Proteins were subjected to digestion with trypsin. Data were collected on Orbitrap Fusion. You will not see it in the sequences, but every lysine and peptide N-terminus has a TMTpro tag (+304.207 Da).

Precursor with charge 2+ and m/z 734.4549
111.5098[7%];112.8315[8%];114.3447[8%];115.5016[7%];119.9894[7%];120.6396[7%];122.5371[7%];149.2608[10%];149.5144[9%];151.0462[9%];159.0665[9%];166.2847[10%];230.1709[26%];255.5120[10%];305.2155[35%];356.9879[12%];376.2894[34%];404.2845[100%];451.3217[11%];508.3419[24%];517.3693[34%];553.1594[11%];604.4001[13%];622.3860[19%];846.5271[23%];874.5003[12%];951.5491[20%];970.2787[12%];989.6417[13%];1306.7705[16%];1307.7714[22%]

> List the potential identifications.
VISELNGK 99%

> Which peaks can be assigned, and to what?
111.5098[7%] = ?;112.8315[8%] = ?;114.3447[8%] = ?;115.5016[7%] = ?;119.9894[7%] = ?;120.6396[7%] = ?;122.5371[7%] = ?;149.2608[10%] = ?;149.5144[9%] = ?;151.0462[9%] = ?;159.0665[9%] = ?;166.2847[10%] = ?;230.1709[26%] = ?;255.5120[10%] = ?;305.2155[35%] = tag ion;356.9879[12%] = ?;376.2894[34%] = a1+;404.2845[100%] = b1+;451.3217[11%] = y1+;508.3419[24%] = y2+;517.3693[34%] = b2+;553.1594[11%] = ?;604.4001[13%] = b3+;622.3860[19%] = y3+;846.5271[23%] = b5+;874.5003[12%] = ?;951.5491[20%] = y6+;970.2787[12%] = ?;989.6417[13%] = ?;1306.7705[16%] = ?;1307.7714[22%] = ?

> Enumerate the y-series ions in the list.
y1, y2, y3 and y6.

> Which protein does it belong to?
Large ribosomal subunit protein P2 (Rplp2, P99027), residues 42 to 49 (other genes whose proteins hold it: 1).

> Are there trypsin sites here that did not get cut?
None were missed.